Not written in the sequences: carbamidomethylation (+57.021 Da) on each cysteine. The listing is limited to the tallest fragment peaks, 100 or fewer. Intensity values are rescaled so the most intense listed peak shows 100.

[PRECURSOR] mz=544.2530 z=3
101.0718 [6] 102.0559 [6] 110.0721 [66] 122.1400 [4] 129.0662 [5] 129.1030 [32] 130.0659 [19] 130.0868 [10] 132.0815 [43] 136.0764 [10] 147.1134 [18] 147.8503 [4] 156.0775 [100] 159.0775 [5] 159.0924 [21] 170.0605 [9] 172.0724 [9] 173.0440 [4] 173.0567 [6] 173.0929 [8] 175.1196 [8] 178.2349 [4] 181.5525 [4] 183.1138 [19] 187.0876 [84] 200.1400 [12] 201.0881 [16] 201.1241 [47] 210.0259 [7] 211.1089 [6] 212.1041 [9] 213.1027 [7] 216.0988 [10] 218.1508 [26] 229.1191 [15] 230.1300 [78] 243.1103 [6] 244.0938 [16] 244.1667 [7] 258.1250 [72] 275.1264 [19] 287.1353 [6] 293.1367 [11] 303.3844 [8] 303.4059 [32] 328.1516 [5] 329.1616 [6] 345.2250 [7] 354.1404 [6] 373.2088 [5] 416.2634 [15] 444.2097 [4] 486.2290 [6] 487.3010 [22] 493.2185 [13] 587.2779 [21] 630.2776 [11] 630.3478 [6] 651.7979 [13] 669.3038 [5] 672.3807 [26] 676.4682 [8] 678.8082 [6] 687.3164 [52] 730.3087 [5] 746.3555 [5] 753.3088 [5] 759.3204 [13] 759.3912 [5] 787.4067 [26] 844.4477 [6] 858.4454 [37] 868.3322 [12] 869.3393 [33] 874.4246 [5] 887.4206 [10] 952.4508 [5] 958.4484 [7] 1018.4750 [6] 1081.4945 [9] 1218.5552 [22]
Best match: AWAESQAKEHAEHH, probability 0.99
Chemical formula: C70H99N23O23
Precursor mass error: +5.4 ppm
Matched intensity: 40%
Bonds covered: 10 of 13
Protein: Reduction of Rh1, isoform A (roh, Q0E8X7)
Residues: 69-82
Species: Drosophila melanogaster
Measured neutral mass: 1629.737 Da
Fragment annotation:
ion	m/z
imm(Q)	101.0718
imm(E)	102.0559
imm(H)	110.0721
y1	156.0775
imm(W)	159.0924
a2	230.1300
b2	258.1250
y2-H2O	275.1264
int(SQA)	287.1353
y2	293.1367
b3	329.1616
y7²⁺	444.2097
y4	493.2185
y10²⁺	587.2779
y5	630.2776
y11²⁺	651.7979
y12-NH3²⁺	678.8082
y12²⁺	687.3164
y6	759.3204
y7	887.4206
y8	958.4484

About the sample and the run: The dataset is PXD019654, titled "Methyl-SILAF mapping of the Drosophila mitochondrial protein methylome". Sampled organism(s): Drosophila melanogaster. The proteins had been digested by trypsin. Fragment ions were generated by HCD.